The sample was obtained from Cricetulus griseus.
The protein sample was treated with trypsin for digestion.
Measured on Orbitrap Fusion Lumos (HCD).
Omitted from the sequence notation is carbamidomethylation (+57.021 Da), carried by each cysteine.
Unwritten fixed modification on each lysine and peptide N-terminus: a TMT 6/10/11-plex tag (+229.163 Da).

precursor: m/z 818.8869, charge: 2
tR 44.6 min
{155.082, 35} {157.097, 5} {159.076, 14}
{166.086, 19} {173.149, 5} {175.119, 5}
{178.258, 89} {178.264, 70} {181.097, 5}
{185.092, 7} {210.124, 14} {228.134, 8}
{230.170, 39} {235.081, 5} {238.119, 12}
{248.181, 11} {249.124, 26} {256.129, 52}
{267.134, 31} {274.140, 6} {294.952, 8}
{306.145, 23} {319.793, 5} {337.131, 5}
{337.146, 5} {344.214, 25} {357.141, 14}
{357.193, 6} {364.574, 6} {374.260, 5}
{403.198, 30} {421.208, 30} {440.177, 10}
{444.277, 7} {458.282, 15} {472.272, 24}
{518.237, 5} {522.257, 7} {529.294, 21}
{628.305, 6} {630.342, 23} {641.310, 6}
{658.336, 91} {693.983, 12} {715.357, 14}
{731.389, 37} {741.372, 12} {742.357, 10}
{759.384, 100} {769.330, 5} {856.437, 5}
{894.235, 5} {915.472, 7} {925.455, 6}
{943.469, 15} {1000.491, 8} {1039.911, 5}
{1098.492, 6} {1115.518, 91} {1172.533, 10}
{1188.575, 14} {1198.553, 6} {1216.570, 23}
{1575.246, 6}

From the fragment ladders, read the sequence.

Since the precursor at m/z 818.8869 has charge 2+, its neutral mass is 1635.759 Da.

y series, read from the C-terminus, starting from water plus a proton (19.018):
y1 166.086: +147.068 = F
y2 267.134: +101.048 = T
y4 421.208: +154.074 = a gap that may be G + P (this step gives no order)
y5 522.257: +101.049 = T
From the final y ion to the whole peptide (MH+): 1114.51 = a gap, not read here

b series read N-terminus first; origin at a proton (1.007):
b1 344.214: +343.207 = N with the terminal +229.16
b2 472.272: +128.058 = Q
b3 529.294: +57.022 = G
b4 658.336: +129.042 = E
b5 759.384: +101.048 = T
b6 856.437: +97.053 = P
b7 943.469: +87.032 = S
b8 1000.491: +57.022 = G
b9 1115.518: +115.027 = D
b10 1216.570: +101.052 = T

Partial sequence: NQGETPSGDT<154.074>TF.

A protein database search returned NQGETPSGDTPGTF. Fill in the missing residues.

154.074: PG, 154.074 by calculation
The peptide's calculated mass is 1635.758 Da.

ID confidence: near certain
Annotation: 155.082 int(PG) | 157.097 int(PS-CO) | 159.076 int(GT) | 166.086 y1 | 185.092 int(PS) | 230.170 whole tag | 238.119 int(TPG-H2O) | 249.124 y2-H2O | 256.129 int(TPG) | 267.134 y2 | 306.145 y3-H2O | 344.214 b1 | 357.141 int(PSGD) | 403.198 y4-H2O | 421.208 y4 | 444.277 a2 | 472.272 b2 | 522.257 y5 | 529.294 b3 | 630.342 a4 | 641.310 b4-NH3 | 658.336 b4 | 731.389 a5 | 741.372 b5-H2O | 742.357 b5-NH3 | 759.384 b5 | 856.437 b6 | 915.472 a7 | 925.455 b7-H2O | 943.469 b7 | 1000.491 b8 | 1098.492 b9-NH3 | 1115.518 b9 | 1188.575 a10 | 1198.553 b10-H2O | 1216.570 b10